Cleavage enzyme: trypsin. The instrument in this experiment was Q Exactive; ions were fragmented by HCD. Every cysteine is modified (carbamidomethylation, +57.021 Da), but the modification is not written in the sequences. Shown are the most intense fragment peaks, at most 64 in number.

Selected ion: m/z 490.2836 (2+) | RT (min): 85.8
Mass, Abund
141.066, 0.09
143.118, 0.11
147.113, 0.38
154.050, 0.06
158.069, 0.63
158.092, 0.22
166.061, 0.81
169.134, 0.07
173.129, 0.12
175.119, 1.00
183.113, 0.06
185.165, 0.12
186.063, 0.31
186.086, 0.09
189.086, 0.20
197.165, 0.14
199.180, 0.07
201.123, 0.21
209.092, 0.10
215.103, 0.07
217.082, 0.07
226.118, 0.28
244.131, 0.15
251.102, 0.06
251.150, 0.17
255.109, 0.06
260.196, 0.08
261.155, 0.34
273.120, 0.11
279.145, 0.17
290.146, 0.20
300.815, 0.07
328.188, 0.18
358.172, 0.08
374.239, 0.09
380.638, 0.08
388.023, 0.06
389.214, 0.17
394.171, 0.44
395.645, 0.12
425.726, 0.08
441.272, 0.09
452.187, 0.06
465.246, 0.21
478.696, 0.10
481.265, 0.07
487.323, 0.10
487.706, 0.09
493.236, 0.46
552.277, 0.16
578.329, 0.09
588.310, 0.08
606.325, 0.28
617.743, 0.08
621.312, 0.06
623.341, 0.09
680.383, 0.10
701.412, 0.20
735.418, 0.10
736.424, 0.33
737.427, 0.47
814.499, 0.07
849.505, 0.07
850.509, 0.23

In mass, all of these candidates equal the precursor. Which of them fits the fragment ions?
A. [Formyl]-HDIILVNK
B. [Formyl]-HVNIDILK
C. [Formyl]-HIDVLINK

Result: C, [Formyl]-HIDVLINK.

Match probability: 90%
Assigned peaks:
147.113  y1
166.061  b1
244.131  y2-NH3
251.150  a2
261.155  y2
279.145  b2
328.188  int. IDV
374.239  y3
394.171  b3
441.272  int. IDVL
465.246  a4
487.323  y4
493.236  b4
578.329  a5
588.310  b5-H2O
606.325  b5
701.412  y6
814.499  y7